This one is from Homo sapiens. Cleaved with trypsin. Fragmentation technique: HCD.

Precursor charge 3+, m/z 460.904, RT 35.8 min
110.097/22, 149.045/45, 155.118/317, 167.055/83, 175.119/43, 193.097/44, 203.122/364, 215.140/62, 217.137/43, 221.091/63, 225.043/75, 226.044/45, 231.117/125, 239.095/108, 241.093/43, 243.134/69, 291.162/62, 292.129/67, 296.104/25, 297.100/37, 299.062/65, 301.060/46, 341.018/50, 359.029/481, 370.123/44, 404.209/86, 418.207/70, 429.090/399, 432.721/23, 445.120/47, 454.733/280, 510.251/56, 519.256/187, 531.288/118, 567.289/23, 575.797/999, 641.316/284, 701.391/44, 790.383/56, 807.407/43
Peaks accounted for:
* 175.119 = y1 +R
* 291.162 = y4 2+ +YRS
* 807.407 = y6 +PE
* 404.209 = y6 2+
* 454.733 = y7 2+ +T
* 519.256 = y8 2+ +E
* 575.797 = y9 2+ +L
* 641.316 = y10 2+ +M
* 231.117 = b2 +VM
* 790.383 = y6-NH3
* 510.251 = y8-H2O 2+
* 567.289 = y9-NH3 2+
* 203.122 = a2
* 215.140 = int(LE-CO)
* 243.134 = int(LE)
Peptide candidates:
* VMLETPEYRSR [99%]
Formula: C59H97N17O19S
Bonds covered: 7 of 10
Residues whose order the peaks leave open: P6-E7, Y8-S10